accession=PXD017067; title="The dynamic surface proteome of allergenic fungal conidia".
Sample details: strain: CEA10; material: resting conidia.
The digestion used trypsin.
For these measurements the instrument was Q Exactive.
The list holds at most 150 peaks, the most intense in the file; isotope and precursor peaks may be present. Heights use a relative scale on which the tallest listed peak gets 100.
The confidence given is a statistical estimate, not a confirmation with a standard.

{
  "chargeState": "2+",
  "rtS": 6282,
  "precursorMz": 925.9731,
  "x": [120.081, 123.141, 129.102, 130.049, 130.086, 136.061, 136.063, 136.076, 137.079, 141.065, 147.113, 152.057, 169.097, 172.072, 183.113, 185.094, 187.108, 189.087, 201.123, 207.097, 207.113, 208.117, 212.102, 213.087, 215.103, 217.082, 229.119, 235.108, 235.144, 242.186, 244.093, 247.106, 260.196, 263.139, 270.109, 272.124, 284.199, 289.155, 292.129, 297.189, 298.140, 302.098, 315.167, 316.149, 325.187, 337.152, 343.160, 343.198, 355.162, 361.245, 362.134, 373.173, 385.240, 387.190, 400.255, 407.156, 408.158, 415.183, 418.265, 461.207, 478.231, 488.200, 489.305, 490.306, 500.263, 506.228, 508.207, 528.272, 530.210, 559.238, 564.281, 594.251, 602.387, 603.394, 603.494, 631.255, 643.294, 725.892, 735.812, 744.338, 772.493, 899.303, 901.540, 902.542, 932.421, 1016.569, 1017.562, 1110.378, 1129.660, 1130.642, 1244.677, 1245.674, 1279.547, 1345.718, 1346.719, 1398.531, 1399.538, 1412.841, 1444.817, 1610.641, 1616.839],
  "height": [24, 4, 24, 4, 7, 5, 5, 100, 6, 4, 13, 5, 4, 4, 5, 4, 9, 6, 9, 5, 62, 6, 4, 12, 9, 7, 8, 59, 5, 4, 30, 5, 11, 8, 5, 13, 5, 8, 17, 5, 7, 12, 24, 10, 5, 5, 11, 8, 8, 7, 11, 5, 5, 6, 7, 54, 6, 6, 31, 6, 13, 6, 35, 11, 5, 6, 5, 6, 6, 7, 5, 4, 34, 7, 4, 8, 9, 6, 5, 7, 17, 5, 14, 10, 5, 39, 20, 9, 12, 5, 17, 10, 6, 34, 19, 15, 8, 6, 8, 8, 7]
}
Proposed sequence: YAGDVTDIDEGILAGTLK - near certain
PTMs: none; Theoretical neutral mass: 1849.9309 Da; Precursor mass error: +0.4 ppm; Bond coverage: 15 of 17; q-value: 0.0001; Termini: one end was not made by the enzyme; Order not fixed by the main ion series: Y1-A2, G11-I12
Matched peaks:
y1 147.113
y2 260.196
y3 361.245
y4 418.265
y5 489.305
y6 602.387
y8 772.493
y9 901.540
y10 1016.569
y11 1129.660
y12 1244.677
y13 1345.718
y16 1616.839
b2 235.108
b3 292.129
b4 407.156
b5 506.228
y1-H2O 129.102
y1-NH3 130.086
y2-H2O 242.186
y4-H2O 400.255
a2 207.113
a5 478.231
int(VT-H2O) 183.113
int(DV-CO) 187.108
int(TD-CO) 189.087
int(VT) 201.123
int(DV) 215.103
int(TD) 217.082
int(DI) 229.119
int(AGD) 244.093
int(GDV) 272.124
int(GIL) 284.199
int(DVT-H2O) 298.140
int(DEG) 302.098
int(DVT) 316.149
int(AGDV) 343.160
int(LAGT) 343.198
int(GDVT) 373.173
int(IDEG) 415.183
immonium Y 136.076
immonium Y iso1 137.079
a2 iso1 208.117
b4 iso1 408.158
y5 iso1 490.306
y6 iso1 603.394
y9 iso1 902.542
y12 iso1 1245.674
y13 iso1 1346.719